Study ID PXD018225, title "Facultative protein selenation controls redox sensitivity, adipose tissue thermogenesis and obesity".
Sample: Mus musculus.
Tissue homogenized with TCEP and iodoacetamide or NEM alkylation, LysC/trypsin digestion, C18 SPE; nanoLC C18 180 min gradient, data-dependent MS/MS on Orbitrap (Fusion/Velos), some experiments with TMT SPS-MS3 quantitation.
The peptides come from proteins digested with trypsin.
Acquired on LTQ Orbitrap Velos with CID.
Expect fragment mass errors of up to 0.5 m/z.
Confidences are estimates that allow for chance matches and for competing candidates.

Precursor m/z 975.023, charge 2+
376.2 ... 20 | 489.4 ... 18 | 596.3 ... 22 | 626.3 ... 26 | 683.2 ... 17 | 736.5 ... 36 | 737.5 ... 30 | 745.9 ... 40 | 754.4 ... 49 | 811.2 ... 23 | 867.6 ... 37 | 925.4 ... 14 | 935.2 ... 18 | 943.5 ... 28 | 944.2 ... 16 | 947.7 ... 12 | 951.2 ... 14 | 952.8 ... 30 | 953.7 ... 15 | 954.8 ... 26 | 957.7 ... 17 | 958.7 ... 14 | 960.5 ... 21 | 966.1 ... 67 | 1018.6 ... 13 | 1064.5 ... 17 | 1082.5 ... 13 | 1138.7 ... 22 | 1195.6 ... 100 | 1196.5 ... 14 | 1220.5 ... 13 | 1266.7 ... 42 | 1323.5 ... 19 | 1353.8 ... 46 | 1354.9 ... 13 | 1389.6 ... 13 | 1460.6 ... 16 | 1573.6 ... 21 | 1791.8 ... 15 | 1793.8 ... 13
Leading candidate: C(nem)MVHSAGGTLIQHLK(tmt), near certain
Formula: C82[13C]4H142N23[15N]O23S2
Cleavages seen: 9 of 14
Protein's organism: Mus musculus
Observed mass: 1948.031 Da
Order taken from the database: C1-V3, G8-L10, I11-Q12
Fragment ions: [(376.2, "y1"), (489.4, "y2"), (596.3, "b4"), (626.3, "y3"), (683.2, "b5"), (736.5, "y4-H2O"), (745.9, "y12(2+)"), (754.4, "y4 or b6"), (811.2, "b7"), (867.6, "y5"), (951.2, "b9-H2O"), (966.1, "precursor-H2O(2+)"), (1064.5, "b10-H2O"), (1082.5, "b10"), (1138.7, "y8"), (1195.6, "y9"), (1196.5, "y9 M+1"), (1266.7, "y10"), (1323.5, "b12"), (1353.8, "y11"), (1354.9, "y11 M+1"), (1460.6, "b13"), (1573.6, "b14")]